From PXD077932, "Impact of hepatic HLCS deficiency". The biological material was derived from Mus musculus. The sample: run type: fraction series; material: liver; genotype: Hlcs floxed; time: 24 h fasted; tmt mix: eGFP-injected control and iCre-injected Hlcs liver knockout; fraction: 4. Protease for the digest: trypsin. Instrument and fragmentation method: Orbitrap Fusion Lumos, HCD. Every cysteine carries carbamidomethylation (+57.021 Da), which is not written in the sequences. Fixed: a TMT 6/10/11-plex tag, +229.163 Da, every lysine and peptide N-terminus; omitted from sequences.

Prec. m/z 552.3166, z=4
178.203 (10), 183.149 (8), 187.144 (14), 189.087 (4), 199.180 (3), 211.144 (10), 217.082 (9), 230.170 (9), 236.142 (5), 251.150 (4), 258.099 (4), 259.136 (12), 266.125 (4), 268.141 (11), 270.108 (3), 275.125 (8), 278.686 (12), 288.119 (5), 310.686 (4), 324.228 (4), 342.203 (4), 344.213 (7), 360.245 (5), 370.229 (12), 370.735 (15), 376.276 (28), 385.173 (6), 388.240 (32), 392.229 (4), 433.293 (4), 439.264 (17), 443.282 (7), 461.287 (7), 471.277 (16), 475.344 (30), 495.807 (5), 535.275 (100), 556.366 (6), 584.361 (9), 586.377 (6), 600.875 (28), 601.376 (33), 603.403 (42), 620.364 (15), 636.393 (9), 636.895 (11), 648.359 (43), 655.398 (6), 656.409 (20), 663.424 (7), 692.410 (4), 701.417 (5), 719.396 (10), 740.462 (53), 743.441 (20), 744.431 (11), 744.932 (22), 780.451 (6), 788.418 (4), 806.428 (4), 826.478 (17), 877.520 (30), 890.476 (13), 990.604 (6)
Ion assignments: {"535.275": "b3", "740.462": "y4", "648.359": "b4", "603.403": "y3", "601.376": "y8++ isotope", "388.240": "b2", "475.344": "y2", "877.520": "y5", "600.875": "y8++", "376.276": "y1", "439.264": "y5++", "471.277": "b3-CH4SO", "370.735": "y4++", "620.364": "a4", "370.229": "b2-H2O", "636.895": "y9++ isotope", "744.431": "y11++", "719.396": "b5", "211.144": "int. PL", "584.361": "b4-CH4SO", "230.170": "tag ion", "636.393": "y9++", "217.082": "int. SE", "183.149": "int. PL-CO", "275.125": "int. HH", "461.287": "int. PLLH", "990.604": "y6", "586.377": "y3-NH3", "385.173": "int. SEAP", "655.398": "b5-CH4SO", "495.807": "y6++", "360.245": "a2", "288.119": "int. ASE", "324.228": "int. PLL", "788.418": "b6-H2O", "806.428": "b6", "266.125": "int. HQ", "251.150": "int. LH", "189.087": "int. SE-CO", "270.108": "int. ASE-H2O"}
Assignment: GTM(ox)IASEAPLLHHQVK - 99%
PTMs: oxidation on M3
Formula: C92[13C]8H166N24[15N]2O27S
Theoretical neutral mass: 2205.2346 Da
Explained intensity: 75%
Bonds covered: 13 of 15
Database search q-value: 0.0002